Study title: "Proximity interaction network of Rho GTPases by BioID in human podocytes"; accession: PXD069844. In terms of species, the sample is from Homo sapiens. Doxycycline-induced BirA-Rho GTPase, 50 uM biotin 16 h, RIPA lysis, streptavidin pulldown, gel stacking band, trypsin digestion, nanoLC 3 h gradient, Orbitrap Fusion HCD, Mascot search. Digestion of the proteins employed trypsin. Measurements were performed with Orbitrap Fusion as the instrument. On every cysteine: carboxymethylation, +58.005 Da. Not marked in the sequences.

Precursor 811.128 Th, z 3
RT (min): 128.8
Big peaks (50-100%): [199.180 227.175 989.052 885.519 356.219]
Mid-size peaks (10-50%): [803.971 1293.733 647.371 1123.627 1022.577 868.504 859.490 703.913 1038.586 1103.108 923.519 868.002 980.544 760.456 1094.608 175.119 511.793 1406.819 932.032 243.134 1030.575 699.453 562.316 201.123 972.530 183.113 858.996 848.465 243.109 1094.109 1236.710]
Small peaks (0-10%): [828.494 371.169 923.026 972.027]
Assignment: LLEVNQQSLLGLTHGEAVQLLR
Reliability: 0.99
PTMs: none
Chemical formula: C107H183N31O33
Monoisotopic mass: 2430.3595 Da
Observed mass: 2430.362 Da
Order taken from the database: A17-L21
Assigned peaks: 175.119 (y(1)), 183.113 (internal SL-H2O), 199.180 (a(2)), 201.123 (internal SL), 227.175 (b(2)), 243.109 (internal NQ), 243.134 (internal LE), 356.219 (b(3)), 371.169 (internal NQQ), 511.793 (y(9)++), 562.316 (y(10)++), 647.371 (y(12)++), 699.453 (y(6)), 703.913 (y(13)++), 760.456 (y(14)++), 803.971 (y(15)++), 828.494 (y(7)), 858.996 (y(16)-H2O++), 859.490 (y(16)-NH3++), 868.002 (y(16)++), 868.504 (y(16)++ iso1), 885.519 (y(8)), 923.026 (y(17)-H2O++), 923.519 (y(17)-NH3++), 932.032 (y(17)++), 980.544 (y(18)-NH3++), 989.052 (y(18)++), 1022.577 (y(9)), 1038.586 (y(19)++), 1094.109 (y(20)-H2O++), 1094.608 (y(20)-H2O++ iso1), 1103.108 (y(20)++), 1123.627 (y(10)), 1236.710 (y(11)), 1293.733 (y(12)), 1406.819 (y(13))